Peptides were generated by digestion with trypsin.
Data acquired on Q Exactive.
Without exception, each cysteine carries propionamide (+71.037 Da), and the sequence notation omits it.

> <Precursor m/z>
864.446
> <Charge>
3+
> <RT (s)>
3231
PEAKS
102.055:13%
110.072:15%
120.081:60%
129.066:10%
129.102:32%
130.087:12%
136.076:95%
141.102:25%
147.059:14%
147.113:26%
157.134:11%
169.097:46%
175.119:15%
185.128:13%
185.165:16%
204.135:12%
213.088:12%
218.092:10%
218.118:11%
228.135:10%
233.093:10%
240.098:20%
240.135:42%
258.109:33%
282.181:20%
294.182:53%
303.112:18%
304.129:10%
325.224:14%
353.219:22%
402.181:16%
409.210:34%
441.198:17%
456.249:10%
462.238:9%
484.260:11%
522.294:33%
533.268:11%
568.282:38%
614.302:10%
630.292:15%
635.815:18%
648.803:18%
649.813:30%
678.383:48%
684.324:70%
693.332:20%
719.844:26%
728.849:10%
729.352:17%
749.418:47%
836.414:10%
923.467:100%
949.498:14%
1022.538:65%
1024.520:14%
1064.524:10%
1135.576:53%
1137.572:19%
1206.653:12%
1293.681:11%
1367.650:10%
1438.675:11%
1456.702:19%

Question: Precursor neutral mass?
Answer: In daltons, 2590.316, from (m/z − 1.00728) × 3.

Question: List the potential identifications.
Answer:
1) APALMAGHSLGEYSALVCAGVLDFK - 90%

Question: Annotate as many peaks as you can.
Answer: 102.055 = immonium E; 110.072 = immonium H; 120.081 = immonium F; 129.066 = internal AG; 129.102 = y1-H2O; 130.087 = y1-NH3; 136.076 = immonium Y; 141.102 = a2; 147.113 = y1; 157.134 = internal AL-CO; 169.097 = b2; 185.128 = internal AL; 228.135 = internal AGV; 240.135 = b3; 282.181 = internal PAL; 294.182 = y2; 303.112 = internal CAG; 325.224 = a4; 353.219 = b4; 402.181 = internal VCAG; 409.210 = y3; 462.238 = y8^2; 484.260 = b5; 522.294 = y4; 568.282 = b12^2; 649.813 = b13^2; 678.383 = y6; 684.324 = b14-H2O^2; 693.332 = b14^2; 719.844 = b15-H2O^2; 728.849 = b15^2; 729.352 = b15^2 13C; 749.418 = y7; 836.414 = b9; 923.467 = y8; 949.498 = b10; 1022.538 = y9; 1206.653 = y11; 1293.681 = y12; 1367.650 = b14-H2O; 1438.675 = b15-H2O; 1456.702 = b15

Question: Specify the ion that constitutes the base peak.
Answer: Peak m/z 923.467 -> y8: the last 8 residues (CAGVLDFK), charge 1+.

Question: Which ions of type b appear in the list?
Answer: b2, b3, b4, b5, b9, b10, b12, b13, b14 and b15.

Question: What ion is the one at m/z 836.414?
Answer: Peak at m/z 836.414, assigned b9: the first 9 residues (APALMAGHS), charge 1+.